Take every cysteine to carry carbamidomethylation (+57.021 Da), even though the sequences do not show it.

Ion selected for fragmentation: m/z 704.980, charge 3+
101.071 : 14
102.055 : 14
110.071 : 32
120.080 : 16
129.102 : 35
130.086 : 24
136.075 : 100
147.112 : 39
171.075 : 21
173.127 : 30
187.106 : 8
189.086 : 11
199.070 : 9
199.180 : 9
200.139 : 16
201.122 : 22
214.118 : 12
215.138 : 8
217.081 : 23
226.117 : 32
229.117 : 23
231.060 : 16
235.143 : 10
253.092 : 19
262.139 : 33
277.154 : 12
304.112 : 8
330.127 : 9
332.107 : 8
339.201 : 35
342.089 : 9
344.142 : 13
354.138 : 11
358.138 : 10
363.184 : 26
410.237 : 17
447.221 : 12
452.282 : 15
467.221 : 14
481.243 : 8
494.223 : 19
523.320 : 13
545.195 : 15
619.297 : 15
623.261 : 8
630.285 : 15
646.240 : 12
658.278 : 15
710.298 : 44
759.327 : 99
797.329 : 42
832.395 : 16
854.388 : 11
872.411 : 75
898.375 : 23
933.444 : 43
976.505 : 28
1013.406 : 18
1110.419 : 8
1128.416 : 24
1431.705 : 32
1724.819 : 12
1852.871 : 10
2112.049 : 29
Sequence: ITHDYEIIDDTSSEMTDK (confident, 99%)
Modifications: none
Formula: C88H137N21O37S
Calculated mass: 2111.9205 Da
Explained intensity: 64%
Cleavages seen: 15 of 17
Order taken from the database: I1-T2, H3-D4
Labelled peaks: 102.055 = imm E, 110.071 = imm H, 129.102 = y(1)-H2O+, 130.086 = y(1)-NH3+, 136.075 = imm Y, 147.112 = y(1)+, 171.075 = TS-H2O internal, 189.086 = TS internal, 199.070 = DT-H2O internal, 201.122 = ID-CO internal, 215.138 = b(2)+, 217.081 = DT internal, 229.117 = ID internal, 231.060 = DD internal, 253.092 = HD internal, 262.139 = y(2)+, 304.112 = DTS internal, 332.107 = DDT internal, 344.142 = IDD internal, 354.138 = THD internal, 363.184 = y(3)+, 467.221 = b(4)+, 494.223 = y(4)+, 545.195 = HDYE internal, 623.261 = y(5)+, 630.285 = b(5)+, 710.298 = y(6)+, 759.327 = b(6)+, 797.329 = y(7)+, 872.411 = b(7)+, 898.375 = y(8)+, 1013.406 = y(9)+, 1110.419 = y(10)-H2O+, 1128.416 = y(10)+

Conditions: Digestion was done with trypsin. The mass spectrometer was Q Exactive. The software merged each recognised isotope cluster into one peak at charge 1.